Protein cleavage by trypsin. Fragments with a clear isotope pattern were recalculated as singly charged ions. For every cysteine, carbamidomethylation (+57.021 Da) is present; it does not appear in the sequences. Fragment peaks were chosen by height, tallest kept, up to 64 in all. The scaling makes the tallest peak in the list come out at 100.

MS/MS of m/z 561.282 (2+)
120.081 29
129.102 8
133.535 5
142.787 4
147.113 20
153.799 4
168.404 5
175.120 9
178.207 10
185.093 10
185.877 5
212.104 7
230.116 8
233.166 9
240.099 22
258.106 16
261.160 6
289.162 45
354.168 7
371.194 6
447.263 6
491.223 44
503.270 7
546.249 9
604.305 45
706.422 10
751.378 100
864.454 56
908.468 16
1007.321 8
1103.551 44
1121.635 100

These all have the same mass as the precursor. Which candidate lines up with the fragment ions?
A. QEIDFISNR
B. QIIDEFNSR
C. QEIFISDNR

QEIFISDNR, choice C.

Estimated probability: 99%
Fragment ions:
175.120	y(1)
289.162	y(2)
491.223	y(4)
604.305	y(5)
751.378	y(6)
864.454	y(7)
258.106	b(2)
371.194	b(3)
240.099	b(2)-H2O
354.168	b(3)-NH3
230.116	a(2)
233.166	internal-IF-CO
261.160	internal-IF
120.081	immonium F